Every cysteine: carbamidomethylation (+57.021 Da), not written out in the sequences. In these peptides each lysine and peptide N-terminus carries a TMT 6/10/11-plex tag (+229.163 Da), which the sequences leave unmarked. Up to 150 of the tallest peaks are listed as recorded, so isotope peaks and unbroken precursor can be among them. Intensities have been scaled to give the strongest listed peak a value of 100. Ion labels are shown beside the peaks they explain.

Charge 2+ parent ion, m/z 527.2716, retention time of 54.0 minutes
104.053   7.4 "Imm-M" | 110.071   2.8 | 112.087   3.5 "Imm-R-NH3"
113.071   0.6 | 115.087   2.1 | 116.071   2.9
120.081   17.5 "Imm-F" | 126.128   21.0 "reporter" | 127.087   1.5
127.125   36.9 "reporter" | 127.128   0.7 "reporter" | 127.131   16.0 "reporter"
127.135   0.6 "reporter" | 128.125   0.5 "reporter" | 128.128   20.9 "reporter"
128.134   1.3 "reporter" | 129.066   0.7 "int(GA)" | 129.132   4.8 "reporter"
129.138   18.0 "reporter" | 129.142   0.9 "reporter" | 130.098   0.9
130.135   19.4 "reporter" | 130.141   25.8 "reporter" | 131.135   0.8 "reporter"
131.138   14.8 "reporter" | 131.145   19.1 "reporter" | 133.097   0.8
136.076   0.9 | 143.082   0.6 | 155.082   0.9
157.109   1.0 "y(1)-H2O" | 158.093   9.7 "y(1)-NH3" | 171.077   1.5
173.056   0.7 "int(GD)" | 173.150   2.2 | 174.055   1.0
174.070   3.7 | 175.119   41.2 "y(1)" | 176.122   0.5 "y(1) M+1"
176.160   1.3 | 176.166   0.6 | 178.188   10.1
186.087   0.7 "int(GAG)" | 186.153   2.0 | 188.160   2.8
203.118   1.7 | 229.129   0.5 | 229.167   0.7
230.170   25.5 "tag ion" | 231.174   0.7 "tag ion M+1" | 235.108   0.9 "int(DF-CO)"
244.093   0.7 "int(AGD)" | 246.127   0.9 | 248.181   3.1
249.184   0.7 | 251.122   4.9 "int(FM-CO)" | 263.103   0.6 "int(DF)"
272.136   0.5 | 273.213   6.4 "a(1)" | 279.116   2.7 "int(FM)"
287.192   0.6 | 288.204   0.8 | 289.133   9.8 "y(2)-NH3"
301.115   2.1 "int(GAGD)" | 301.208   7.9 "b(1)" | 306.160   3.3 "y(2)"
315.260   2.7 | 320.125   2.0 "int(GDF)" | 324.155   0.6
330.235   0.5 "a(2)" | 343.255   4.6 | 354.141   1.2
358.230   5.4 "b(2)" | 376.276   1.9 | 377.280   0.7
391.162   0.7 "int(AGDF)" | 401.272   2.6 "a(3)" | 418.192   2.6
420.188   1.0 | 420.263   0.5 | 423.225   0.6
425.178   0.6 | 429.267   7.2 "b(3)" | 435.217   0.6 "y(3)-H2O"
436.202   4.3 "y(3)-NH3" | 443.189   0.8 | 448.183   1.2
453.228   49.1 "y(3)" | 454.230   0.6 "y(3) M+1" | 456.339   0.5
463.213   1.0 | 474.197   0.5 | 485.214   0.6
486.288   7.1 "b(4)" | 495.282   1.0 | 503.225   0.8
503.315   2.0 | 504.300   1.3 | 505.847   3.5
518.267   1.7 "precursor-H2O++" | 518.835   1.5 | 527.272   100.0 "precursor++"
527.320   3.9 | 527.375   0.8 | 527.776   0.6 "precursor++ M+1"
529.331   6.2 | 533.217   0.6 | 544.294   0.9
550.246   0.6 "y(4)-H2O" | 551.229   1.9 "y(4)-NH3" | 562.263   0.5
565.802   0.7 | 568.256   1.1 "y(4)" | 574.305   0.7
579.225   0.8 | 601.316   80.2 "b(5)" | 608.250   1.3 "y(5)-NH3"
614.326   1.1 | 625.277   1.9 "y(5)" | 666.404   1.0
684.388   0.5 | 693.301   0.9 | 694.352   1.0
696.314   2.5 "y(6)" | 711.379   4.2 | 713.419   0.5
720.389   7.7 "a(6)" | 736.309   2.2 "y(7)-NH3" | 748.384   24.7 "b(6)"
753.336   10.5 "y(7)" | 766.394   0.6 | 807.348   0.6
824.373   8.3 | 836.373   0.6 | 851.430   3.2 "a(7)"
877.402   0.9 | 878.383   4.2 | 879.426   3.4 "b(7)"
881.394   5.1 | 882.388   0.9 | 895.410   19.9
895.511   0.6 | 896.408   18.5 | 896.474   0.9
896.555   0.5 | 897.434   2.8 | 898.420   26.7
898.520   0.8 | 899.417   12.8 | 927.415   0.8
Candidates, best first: {"AGAGDFMR": "firm"}
Modified residues: only the fixed ones; Mass error: +1.0 ppm; Matched intensity: 76%; Backbone bonds with an ion: 7 of 7; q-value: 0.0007; Species: Homo sapiens

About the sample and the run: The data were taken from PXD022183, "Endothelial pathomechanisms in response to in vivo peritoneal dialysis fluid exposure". The specimen is from Homo sapiens. Protease: trypsin. Instrument = Q Exactive; fragmentation = HCD.